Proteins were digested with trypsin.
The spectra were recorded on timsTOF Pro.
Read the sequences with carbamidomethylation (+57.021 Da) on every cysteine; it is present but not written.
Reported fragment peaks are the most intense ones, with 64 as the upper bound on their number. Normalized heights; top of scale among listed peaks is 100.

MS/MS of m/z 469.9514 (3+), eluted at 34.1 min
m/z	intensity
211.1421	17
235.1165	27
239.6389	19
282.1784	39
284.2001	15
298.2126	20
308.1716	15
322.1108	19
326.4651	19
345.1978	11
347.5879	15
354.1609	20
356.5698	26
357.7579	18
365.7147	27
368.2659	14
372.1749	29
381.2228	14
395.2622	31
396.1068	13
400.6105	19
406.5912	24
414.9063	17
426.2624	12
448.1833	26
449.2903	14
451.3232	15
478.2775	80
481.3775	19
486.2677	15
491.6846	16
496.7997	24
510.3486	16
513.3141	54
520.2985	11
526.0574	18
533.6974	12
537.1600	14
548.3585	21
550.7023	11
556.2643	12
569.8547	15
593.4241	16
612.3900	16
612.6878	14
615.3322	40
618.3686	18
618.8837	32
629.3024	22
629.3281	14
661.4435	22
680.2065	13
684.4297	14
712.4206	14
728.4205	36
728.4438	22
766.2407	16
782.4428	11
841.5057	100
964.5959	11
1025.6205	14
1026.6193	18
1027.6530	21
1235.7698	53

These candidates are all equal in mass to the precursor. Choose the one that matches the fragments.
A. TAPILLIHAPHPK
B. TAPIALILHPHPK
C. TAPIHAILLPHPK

Answer: B, TAPIALILHPHPK. b and y ions matched to peaks: 7 for A, 11 for B and 7 for C.

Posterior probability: 0.99
Fragment assignments: 841.51 -> y7, 478.28 -> y4, 513.31 -> y9^2, 1235.77 -> y11, 615.33 -> y5, 282.18 -> internal API, 728.42 -> y6, 395.26 -> internal PIAL, 372.17 -> internal HPH, 298.21 -> internal IAL, 239.64 -> y4^2, 1026.62 -> y9+i, 308.17 -> y5^2, 569.85 -> y10^2, 381.22 -> y3, 1025.62 -> y9